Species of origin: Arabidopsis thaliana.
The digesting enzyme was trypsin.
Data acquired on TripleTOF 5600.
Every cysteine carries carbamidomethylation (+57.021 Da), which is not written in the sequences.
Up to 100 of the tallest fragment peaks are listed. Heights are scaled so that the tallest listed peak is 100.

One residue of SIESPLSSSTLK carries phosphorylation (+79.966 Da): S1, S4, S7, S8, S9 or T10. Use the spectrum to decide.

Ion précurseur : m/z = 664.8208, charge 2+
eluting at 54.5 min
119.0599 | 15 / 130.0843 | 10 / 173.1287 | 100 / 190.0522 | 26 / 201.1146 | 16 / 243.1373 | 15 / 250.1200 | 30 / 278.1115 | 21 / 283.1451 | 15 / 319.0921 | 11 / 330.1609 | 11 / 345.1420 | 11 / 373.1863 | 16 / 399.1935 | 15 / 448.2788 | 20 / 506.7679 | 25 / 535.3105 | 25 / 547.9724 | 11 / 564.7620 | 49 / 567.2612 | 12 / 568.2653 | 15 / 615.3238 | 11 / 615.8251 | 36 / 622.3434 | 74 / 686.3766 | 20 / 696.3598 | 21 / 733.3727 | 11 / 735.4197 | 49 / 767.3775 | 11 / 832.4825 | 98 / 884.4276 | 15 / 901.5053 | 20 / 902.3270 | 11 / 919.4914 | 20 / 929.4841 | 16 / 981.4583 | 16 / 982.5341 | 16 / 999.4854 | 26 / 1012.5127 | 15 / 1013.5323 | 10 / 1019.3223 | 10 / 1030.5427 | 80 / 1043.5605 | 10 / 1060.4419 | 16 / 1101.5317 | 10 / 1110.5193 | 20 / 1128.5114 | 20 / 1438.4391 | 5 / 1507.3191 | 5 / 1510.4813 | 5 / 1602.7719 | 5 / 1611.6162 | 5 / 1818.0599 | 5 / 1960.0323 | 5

It is on S4, making the peptide SIES(+79.97)PLSSSTLK. The site that agrees with y(10)++ at 564.7620, y(9) at 999.4854 and y(10) at 1128.5114 is S4 and not S1. Evidence: y(6) at 622.3434, y(7) at 735.4197 and y(8) at 832.4825. Fits S4. Does not fit S7. Ion(s) y(6) at 622.3434, y(7) at 735.4197 and y(8) at 832.4825: match for S4, no match for S8.

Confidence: 0.99
Peak annotations:
- y(1)-NH3, 130.0843
- a(2), 173.1287
- b(3), 330.1609
- b(4)-H3PO4, 399.1935
- y(4), 448.2788
- y(5), 535.3105
- y(10)++, 564.7620
- precursor-H3PO4++, 615.8251
- y(6), 622.3434
- b(7)-H3PO4, 696.3598
- y(7), 735.4197
- y(8), 832.4825
- y(9)-H3PO4, 901.5053
- y(9)-H2O, 981.4583
- y(9), 999.4854
- y(10)-H3PO4, 1030.5427
- y(10)-H2O, 1110.5193
- y(10), 1128.5114